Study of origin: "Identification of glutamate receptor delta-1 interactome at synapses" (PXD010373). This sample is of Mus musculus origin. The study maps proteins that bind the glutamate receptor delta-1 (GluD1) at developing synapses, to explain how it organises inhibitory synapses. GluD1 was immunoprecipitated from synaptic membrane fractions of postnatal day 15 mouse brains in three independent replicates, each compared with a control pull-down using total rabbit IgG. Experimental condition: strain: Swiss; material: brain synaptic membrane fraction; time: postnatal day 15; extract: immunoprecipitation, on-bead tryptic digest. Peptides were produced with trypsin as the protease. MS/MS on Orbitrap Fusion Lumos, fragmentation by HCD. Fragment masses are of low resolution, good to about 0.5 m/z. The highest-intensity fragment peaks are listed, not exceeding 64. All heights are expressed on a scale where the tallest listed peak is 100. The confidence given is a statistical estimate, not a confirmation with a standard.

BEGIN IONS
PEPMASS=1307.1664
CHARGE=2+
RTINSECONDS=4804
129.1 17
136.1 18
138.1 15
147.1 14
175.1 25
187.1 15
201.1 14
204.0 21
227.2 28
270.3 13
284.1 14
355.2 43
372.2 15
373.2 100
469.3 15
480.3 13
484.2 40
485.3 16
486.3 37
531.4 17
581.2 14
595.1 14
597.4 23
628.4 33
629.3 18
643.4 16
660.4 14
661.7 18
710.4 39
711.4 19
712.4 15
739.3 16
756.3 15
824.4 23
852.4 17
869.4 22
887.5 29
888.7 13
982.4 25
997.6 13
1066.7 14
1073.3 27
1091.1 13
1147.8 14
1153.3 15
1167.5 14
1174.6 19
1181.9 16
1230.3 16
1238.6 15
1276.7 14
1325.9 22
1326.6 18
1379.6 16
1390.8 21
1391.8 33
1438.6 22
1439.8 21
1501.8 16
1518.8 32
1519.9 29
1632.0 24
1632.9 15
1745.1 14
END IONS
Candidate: NSAPEQELLLQDTTSVSNSLLPEK
Match confidence: probable
Modifications: none
Share of listed intensity explained: 40%
Backbone bonds with an ion: 10 of 23
Source protein: Glucose-fructose oxidoreductase domain-containing protein 1 (Gfod1, Q3UHD2)
Protein's organism: Mus musculus
Precursor neutral mass: 2612.318 Da
Order not fixed by the main ion series: N1-E7, D12-T13, T14-V16, S17-L20, P22-E23
Marked peaks: 129.1 [y1-18], 147.1 [y1], 355.2 [y3-18], 373.2 [y3], 469.3 [y4-17], 486.3 [y4], 739.3 [b7-17], 756.3 [b7], 852.4 [b8-17], 869.4 [b8], 887.5 [y8], 888.7 [y8 isotope], 982.4 [b9], 1174.6 [y11], 1390.8 [y13], 1501.8 [y14-17], 1518.8 [y14], 1519.9 [y14 isotope], 1632.0 [y15], 1632.9 [y15 isotope], 1745.1 [y16]